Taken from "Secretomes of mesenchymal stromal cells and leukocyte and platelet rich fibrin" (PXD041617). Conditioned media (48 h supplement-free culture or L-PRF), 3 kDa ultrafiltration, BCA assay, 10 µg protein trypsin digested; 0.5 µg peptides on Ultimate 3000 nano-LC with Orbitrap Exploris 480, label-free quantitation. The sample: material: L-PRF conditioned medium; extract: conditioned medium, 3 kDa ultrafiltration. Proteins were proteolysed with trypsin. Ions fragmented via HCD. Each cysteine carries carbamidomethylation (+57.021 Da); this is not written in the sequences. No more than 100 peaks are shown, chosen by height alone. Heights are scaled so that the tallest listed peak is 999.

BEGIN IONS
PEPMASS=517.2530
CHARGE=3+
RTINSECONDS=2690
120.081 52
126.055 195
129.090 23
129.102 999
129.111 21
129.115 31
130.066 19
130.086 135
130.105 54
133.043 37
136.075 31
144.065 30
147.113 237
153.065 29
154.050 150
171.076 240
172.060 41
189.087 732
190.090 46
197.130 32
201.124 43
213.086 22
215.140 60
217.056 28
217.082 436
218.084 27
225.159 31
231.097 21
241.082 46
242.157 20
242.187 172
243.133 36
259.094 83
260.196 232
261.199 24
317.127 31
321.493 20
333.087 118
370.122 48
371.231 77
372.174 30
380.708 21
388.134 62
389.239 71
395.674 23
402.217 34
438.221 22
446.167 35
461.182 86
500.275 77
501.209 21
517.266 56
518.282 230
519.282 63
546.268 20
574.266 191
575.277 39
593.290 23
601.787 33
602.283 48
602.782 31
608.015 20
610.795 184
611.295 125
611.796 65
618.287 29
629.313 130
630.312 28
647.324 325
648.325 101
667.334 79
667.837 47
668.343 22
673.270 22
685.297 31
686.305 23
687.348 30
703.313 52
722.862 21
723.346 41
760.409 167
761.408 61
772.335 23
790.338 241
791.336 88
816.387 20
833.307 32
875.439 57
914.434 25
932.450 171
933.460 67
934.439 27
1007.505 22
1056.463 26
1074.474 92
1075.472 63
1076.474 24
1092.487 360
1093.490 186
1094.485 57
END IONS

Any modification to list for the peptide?
No modifications to list.

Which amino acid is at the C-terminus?
Lysine, K.

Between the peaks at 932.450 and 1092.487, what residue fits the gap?
gap=160.037; residue=cysteine (C) with carbamidomethylation; residue mass=160.031

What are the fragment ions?
129.10 y1-H2O+ | 189.09 a2+ | 217.08 b2+ | 1092.49 y9+ | 647.32 y5+ | 790.34 b7+ | 147.11 y1+ | 260.20 y2+ | 1093.49 y9+ iso1 | 610.80 y10++ | 242.19 y2-H2O+ | 932.45 y8+ | 760.41 y6+ | 130.09 y1-NH3+ | 629.31 y5-H2O+ | 611.30 y10++ iso1 | 333.09 int CGD | 648.33 y5+ iso1 | 1074.47 y9-H2O+ | 791.34 b7+ iso1 | 461.18 int KCGD | 259.09 int EE | 667.33 y11++ | 500.28 y4-H2O+ | 371.23 y3-H2O+ | 389.24 y3+ | 933.46 y8+ iso1 | 611.80 y10++ iso2 | 1075.47 y9-H2O+ iso1 | 388.13 int EEE | 761.41 y6+ iso1 | 215.14 int EL-CO | 1094.49 y9+ iso2 | 875.44 y7+ | 602.28 y10-NH3++ | 370.12 int EEE-H2O | 667.84 y11++ iso1 | 241.08 int EE-H2O | 190.09 a2+ iso1 | 723.35 y12-NH3++ | 133.04 imm. C(cam) | 243.13 int EL | 446.17 int CGDL | 402.22 int LKC | 601.79 y10-H2O++ | 602.78 y10-NH3++ iso1 | 372.17 int LEE | 618.29 b5+ | 630.31 y5-H2O+ iso1 | 218.08 b2+ iso1 | 261.20 y2+ iso1 | 1076.47 y9-H2O+ iso2 | 395.67 b7++ | 772.34 b7-H2O+ | 668.34 y11++ iso2 | 438.22 y7++ | 231.10 int EE-CO | 380.71 y6++

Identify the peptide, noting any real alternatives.
1. SELKCGDLEEELK, probability 0.99

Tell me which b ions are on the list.
b2, b5 and b7.

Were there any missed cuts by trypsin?
1: after K4.

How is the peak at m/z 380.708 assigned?
The ion y6++ gives the peak at m/z 380.708; it corresponds to the last 6 residues (LEEELK), charge 2+.